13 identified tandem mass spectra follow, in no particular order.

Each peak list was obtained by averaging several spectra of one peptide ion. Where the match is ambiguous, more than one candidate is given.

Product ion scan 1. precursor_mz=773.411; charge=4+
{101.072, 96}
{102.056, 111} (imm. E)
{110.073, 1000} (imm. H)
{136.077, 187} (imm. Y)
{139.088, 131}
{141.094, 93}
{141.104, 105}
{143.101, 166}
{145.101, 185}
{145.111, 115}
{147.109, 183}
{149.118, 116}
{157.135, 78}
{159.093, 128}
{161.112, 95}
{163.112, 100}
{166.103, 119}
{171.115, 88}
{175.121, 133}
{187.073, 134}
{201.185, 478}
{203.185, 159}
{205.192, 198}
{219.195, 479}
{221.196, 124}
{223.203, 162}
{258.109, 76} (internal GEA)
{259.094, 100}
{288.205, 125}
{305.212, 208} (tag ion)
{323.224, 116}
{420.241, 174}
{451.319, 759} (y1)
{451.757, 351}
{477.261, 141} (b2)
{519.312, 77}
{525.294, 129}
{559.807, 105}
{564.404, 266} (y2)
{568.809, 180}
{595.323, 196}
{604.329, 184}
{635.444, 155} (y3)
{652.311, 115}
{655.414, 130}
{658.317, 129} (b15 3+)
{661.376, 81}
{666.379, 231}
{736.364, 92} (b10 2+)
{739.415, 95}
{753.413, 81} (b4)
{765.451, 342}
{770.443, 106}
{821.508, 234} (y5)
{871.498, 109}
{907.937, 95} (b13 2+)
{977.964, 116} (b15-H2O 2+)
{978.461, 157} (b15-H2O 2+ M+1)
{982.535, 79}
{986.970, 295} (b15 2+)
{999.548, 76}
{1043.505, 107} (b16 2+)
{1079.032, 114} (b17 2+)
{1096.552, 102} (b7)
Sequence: (itraq8)-GDLYIDDHHTVEDTGLALGEALK(itraq8)
Match confidence: confident, 99%

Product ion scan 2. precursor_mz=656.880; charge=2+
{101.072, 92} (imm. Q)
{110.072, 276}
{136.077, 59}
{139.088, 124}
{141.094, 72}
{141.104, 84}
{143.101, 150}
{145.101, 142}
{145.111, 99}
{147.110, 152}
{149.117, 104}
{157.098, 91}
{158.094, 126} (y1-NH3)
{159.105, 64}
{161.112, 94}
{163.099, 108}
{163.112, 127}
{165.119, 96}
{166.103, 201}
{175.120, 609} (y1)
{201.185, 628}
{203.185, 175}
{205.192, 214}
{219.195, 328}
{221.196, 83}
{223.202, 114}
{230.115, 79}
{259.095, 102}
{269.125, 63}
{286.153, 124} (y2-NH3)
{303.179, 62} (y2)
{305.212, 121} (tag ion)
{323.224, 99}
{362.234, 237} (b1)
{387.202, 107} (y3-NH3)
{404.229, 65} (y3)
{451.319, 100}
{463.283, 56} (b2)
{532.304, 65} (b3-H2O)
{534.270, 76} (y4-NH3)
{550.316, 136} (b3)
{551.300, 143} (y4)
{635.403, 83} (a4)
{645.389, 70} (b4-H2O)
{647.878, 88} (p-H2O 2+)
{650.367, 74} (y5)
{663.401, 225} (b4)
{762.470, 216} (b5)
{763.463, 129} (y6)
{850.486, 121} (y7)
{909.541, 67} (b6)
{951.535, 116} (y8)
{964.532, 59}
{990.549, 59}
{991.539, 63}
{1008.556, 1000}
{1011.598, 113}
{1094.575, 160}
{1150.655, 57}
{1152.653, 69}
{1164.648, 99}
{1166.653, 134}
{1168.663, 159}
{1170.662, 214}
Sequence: (itraq8)-GTSLVFTQR
Match confidence: confident, 99%

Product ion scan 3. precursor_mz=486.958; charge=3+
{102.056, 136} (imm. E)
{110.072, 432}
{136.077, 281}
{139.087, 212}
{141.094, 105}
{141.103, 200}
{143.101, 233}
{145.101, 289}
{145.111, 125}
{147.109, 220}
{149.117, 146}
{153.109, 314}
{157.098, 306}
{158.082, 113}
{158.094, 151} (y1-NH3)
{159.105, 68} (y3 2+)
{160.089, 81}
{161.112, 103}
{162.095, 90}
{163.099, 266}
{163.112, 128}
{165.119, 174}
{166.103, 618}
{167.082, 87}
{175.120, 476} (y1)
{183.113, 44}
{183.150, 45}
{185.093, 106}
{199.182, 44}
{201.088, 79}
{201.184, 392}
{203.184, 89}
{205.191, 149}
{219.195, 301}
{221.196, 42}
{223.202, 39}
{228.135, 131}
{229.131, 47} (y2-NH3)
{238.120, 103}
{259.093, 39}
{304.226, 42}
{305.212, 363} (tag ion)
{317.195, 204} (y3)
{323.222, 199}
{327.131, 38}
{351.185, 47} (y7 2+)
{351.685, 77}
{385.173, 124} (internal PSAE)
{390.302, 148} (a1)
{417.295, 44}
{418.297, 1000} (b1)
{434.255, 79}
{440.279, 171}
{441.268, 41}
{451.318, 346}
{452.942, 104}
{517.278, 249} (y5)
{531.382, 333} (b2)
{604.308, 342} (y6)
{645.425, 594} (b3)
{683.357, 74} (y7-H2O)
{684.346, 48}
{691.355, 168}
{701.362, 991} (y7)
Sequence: (itraq8)-IINIPSAEAAR
Match confidence: confident, 99%

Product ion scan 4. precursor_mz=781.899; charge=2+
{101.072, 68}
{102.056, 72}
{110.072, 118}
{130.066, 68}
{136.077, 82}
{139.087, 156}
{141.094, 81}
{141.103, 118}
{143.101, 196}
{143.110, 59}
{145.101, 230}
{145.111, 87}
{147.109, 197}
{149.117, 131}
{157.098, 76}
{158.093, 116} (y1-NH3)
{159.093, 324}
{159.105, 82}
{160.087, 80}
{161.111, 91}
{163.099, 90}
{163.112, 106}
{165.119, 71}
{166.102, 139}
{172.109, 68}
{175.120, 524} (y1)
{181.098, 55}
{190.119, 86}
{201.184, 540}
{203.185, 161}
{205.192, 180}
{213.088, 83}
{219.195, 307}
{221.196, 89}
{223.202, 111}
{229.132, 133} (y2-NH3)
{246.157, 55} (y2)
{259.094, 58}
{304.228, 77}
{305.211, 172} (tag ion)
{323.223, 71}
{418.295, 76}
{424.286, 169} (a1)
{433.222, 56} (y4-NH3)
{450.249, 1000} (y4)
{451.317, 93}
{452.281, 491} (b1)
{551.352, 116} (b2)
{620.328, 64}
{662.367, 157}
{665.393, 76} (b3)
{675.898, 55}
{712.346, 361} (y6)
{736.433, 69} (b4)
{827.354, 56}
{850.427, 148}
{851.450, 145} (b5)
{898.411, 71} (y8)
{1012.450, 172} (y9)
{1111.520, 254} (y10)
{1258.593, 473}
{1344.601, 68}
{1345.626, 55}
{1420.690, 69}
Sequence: (itraq8)-FVNADFDGFAR
Match confidence: confident, 99%

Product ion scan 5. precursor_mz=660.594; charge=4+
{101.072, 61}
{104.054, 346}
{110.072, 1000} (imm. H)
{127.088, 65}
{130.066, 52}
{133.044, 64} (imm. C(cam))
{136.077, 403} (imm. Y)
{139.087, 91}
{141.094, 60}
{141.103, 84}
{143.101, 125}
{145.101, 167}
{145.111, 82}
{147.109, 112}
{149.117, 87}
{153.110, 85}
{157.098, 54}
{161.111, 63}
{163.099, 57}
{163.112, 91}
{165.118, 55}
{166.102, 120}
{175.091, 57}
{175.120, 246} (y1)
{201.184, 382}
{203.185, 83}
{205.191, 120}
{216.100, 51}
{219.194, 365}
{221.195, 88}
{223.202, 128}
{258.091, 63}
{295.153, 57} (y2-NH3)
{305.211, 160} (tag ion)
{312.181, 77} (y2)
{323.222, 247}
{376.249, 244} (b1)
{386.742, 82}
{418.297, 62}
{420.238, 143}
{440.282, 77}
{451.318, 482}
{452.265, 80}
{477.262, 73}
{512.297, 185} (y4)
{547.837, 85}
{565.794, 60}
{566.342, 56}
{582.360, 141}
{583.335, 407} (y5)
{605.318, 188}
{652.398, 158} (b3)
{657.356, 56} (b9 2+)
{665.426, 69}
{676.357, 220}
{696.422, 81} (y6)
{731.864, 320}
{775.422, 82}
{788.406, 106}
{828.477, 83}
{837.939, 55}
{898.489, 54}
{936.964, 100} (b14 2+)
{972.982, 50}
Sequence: (itraq8)-ALYPC(cam)PLHGISEDDAIASIHR
Match confidence: probable, 90%

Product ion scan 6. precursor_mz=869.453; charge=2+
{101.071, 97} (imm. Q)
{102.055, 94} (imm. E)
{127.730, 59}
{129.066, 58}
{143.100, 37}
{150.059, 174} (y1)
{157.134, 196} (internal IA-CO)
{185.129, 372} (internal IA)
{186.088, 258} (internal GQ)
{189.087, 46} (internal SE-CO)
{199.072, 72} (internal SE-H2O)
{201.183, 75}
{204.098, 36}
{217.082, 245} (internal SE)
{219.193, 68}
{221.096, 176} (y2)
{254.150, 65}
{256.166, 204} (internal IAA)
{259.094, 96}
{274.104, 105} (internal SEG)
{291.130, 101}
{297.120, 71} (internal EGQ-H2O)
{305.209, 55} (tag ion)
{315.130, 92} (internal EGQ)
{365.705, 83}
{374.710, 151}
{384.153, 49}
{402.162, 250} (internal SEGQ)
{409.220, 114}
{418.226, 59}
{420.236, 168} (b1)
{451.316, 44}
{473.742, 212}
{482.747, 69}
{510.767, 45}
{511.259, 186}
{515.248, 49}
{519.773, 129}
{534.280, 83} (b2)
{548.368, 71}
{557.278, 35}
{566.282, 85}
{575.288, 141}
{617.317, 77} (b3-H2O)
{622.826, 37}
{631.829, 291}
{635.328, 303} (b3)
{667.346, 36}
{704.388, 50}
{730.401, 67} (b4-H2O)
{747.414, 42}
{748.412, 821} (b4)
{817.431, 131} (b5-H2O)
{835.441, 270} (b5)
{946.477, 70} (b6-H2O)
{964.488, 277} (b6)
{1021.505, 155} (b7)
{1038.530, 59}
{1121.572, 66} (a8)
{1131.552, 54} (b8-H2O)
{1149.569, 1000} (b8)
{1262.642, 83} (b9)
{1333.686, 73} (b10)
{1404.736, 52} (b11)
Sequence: (itraq8)-DNTISEGQIAALAM
Match confidence: confident, 99%

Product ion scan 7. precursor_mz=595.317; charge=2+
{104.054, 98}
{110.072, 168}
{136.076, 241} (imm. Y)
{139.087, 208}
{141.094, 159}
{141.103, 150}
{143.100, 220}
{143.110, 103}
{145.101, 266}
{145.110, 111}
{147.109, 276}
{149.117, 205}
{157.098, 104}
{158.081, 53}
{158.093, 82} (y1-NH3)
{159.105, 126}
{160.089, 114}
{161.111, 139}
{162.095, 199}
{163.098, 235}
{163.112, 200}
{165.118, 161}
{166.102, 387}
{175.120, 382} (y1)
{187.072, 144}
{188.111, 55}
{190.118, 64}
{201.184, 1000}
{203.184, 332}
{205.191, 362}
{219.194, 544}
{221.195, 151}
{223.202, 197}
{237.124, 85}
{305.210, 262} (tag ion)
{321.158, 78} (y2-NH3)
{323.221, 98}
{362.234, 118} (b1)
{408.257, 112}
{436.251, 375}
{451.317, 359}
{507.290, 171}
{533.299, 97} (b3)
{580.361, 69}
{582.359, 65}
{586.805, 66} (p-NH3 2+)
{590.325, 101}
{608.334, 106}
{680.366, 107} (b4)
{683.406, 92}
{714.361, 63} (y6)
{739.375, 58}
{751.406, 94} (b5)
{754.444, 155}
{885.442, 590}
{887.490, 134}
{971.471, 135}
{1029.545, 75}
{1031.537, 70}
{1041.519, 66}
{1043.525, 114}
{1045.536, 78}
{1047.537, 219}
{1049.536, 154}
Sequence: (itraq8)-GNGFATYR
Match confidence: probable, 90%

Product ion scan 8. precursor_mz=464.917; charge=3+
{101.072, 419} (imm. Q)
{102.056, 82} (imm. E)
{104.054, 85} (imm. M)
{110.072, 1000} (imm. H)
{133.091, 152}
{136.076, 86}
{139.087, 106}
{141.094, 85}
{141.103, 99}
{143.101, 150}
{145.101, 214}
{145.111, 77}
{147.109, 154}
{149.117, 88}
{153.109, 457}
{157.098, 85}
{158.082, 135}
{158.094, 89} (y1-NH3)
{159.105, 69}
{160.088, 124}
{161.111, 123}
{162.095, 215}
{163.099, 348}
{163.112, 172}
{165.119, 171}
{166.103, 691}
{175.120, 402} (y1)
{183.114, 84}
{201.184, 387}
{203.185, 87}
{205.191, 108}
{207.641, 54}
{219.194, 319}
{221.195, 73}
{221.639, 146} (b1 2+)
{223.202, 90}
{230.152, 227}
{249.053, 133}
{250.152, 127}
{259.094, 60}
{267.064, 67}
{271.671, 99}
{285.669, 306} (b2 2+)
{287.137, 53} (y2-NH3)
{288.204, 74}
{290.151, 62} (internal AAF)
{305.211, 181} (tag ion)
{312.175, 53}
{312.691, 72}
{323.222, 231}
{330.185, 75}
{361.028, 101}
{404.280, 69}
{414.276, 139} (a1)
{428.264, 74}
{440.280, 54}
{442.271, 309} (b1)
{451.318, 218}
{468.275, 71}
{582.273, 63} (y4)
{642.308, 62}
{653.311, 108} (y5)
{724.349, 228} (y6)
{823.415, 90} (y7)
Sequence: (itraq8)-HQVAAFMER
Match confidence: confident, 99%

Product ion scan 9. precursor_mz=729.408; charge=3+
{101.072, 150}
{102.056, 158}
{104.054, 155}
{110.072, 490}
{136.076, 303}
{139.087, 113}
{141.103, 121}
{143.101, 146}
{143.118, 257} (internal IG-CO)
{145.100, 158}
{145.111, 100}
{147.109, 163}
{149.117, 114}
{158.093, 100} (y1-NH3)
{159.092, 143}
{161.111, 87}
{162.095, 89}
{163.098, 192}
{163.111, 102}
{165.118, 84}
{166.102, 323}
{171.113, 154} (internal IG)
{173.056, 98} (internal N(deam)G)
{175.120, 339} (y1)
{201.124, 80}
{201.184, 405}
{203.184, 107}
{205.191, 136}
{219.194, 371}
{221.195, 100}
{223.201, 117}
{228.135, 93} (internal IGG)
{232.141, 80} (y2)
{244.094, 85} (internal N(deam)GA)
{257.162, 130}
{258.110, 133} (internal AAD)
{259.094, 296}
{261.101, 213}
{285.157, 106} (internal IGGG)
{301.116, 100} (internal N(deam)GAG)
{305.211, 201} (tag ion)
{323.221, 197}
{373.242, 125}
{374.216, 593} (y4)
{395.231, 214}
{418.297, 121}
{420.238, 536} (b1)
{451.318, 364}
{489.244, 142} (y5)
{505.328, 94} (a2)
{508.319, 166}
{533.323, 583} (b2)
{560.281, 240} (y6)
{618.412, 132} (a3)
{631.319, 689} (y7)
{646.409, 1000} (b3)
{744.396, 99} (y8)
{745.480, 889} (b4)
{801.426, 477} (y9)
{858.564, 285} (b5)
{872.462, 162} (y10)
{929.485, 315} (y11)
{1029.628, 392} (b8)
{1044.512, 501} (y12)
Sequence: (itraq8)-DLIVIGGGIN(deam)GAGIAADAAGR
Match confidence: confident, 99%

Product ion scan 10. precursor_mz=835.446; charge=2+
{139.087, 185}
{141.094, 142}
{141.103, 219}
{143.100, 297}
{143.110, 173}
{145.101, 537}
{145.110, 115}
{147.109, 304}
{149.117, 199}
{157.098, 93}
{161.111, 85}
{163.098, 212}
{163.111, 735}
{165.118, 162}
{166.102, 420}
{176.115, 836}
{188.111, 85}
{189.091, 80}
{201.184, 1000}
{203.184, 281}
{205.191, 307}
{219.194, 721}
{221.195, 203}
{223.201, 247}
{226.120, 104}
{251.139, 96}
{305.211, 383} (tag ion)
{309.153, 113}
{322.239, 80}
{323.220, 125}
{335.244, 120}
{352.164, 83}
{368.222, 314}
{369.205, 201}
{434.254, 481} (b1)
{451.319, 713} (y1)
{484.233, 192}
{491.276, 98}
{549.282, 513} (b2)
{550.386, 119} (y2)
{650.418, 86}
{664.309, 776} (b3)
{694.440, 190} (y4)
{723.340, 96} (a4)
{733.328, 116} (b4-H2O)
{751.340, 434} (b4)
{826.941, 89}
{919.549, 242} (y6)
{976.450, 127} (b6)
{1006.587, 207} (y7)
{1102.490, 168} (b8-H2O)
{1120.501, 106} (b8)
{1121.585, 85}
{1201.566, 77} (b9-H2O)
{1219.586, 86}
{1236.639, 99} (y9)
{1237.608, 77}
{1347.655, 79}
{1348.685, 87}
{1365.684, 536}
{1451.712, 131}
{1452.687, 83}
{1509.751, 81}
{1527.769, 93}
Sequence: (itraq8)-EDDSPQGSVK(itraq8)
Match confidence: confident, 99%

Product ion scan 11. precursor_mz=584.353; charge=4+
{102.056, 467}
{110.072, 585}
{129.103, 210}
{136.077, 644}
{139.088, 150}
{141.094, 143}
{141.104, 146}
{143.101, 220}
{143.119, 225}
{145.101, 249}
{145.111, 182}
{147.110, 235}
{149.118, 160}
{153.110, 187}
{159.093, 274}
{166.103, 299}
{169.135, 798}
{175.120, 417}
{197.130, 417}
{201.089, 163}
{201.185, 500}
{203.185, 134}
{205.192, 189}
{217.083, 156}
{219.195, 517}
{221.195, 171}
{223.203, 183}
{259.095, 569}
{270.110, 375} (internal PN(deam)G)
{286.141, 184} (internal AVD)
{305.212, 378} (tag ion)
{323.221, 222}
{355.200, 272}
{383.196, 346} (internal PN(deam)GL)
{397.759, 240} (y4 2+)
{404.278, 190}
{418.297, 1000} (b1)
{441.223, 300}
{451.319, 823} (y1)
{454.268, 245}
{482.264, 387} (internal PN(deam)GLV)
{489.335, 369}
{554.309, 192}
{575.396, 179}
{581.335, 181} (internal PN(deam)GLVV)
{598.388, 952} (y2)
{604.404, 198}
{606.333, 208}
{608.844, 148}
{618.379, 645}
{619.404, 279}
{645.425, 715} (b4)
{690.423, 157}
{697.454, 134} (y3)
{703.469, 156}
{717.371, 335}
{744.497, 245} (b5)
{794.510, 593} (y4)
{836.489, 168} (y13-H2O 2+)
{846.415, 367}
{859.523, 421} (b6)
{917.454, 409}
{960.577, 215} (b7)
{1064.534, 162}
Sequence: (itraq8)-IGVAVDTPN(deam)GLVVPVFK(itraq8)
Match confidence: confident, 99%

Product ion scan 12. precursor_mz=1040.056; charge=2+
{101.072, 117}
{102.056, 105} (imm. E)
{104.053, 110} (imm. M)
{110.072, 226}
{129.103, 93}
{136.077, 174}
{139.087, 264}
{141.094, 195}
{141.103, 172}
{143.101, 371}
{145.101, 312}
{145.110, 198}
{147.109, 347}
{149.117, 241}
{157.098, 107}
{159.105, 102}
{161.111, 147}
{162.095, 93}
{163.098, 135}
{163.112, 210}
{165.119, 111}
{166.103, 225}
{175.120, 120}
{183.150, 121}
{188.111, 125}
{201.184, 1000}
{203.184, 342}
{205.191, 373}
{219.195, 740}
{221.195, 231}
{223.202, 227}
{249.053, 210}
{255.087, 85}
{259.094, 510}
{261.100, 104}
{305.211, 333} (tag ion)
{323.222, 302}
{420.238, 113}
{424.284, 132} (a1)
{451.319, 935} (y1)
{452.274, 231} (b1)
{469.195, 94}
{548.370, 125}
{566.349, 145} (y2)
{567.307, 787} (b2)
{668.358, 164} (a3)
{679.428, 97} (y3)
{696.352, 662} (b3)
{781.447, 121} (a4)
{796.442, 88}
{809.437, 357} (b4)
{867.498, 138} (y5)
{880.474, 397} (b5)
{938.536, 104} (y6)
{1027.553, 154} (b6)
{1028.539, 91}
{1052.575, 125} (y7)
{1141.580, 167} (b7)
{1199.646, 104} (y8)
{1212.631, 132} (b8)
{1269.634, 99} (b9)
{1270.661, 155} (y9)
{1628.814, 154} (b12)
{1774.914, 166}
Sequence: (itraq8)-FDEIAFNAGMLDK(itraq8)
Match confidence: confident, 99%

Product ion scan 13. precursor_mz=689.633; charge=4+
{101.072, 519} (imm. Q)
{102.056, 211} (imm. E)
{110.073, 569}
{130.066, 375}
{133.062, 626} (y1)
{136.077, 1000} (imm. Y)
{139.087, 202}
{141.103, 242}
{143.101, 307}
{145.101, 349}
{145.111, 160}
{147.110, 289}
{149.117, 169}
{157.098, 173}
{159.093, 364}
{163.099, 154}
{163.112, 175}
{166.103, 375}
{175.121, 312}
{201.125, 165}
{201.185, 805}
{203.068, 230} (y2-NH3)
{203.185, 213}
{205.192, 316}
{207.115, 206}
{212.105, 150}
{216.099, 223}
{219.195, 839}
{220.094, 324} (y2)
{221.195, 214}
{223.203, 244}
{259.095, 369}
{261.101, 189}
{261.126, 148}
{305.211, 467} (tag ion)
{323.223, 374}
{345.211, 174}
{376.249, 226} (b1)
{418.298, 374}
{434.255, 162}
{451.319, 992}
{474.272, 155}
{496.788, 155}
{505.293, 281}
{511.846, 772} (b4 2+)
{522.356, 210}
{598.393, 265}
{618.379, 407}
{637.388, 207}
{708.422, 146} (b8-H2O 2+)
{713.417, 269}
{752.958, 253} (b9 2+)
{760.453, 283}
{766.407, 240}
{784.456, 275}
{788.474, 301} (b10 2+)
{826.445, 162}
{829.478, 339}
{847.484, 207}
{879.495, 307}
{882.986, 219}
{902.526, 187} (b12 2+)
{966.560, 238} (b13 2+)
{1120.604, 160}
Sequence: (itraq8)-ATLK(itraq8)PEGQAALDQLYSQLSN
Match confidence: probable, 90%

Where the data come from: The sample derives from Escherichia coli. Fragmentation method: HCD.